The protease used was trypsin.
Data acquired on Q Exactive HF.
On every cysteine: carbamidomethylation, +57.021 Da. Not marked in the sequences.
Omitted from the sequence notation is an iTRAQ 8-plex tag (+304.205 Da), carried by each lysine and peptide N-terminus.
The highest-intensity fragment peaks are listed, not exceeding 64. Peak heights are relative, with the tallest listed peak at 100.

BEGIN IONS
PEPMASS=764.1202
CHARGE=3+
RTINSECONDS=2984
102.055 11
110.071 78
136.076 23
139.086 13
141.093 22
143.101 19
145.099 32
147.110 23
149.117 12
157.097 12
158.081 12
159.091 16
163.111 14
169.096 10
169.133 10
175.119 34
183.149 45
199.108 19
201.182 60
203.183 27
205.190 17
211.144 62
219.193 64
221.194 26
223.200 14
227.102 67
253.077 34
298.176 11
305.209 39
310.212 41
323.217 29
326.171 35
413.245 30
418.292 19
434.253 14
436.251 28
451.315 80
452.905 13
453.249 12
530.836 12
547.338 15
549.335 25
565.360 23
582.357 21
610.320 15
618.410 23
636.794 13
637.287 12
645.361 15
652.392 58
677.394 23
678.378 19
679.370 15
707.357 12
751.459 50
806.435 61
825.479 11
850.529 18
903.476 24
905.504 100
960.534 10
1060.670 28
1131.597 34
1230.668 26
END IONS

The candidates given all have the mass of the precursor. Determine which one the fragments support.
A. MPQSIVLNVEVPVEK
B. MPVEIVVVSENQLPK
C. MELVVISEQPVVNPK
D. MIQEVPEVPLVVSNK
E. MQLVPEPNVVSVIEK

D, peptide MIQEVPEVPLVVSNK. The b and y ions that match come to 3 for A, 2 for B, 3 for C, 14 for D and 3 for E.

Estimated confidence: 99%
Peaks accounted for:
102.055,immonium E
310.212,internal-VPL
326.171,internal-EVP
436.251,b1
451.315,y1
530.836,y7^2+
549.335,b2
565.360,y2
652.392,y3
677.394,b3
751.459,y4
806.435,b4
850.529,y5
905.504,b5
1060.670,y7
1131.597,b7
1230.668,b8